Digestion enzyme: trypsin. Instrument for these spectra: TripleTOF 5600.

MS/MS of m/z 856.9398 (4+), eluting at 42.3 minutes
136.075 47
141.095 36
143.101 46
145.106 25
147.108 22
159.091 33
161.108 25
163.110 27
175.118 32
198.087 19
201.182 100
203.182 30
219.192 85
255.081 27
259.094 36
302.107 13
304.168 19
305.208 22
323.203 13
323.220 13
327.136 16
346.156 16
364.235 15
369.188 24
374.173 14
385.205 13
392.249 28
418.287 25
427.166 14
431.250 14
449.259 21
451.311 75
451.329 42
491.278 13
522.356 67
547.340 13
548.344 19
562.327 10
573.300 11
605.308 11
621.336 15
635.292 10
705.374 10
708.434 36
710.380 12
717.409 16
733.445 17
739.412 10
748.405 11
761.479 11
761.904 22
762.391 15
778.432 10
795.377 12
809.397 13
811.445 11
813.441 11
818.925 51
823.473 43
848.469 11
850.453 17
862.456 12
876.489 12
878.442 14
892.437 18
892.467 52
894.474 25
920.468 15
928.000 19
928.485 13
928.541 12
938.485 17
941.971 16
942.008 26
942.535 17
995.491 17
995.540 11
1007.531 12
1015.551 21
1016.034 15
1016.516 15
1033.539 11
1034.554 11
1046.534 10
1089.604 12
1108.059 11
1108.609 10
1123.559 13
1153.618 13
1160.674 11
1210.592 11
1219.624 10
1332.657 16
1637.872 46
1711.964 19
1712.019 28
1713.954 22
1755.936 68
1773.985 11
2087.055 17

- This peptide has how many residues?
  The peptide is 26 residues long.

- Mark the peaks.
  * 451.31 = y1
* 522.36 = y2
* 708.43 = y3
* 823.47 = y4
* 938.49 = y5
* 995.49 = y6
* 1123.56 = y8
* 1210.59 = y9
* 392.25 = b1
* 449.26 = b2
* 894.47 = b6
* 1007.53 = b7
* 761.90 = b11²⁺
* 818.93 = b12²⁺
* 892.47 = b13²⁺
* 942.01 = b14²⁺
* 2087.06 = b16
* 1108.06 = b17²⁺
* 431.25 = b2-H2O
* 748.41 = b5-H2O
* 369.19 = int RPD
* 136.08 = Imm-Y
* 159.09 = Imm-W

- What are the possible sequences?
  (+304.21)-SGPYGQIFRPDNFVFGQSGAGN(+0.98)N(+0.98)WAK(+304.21) (prob. 95%)

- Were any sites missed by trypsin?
  None present.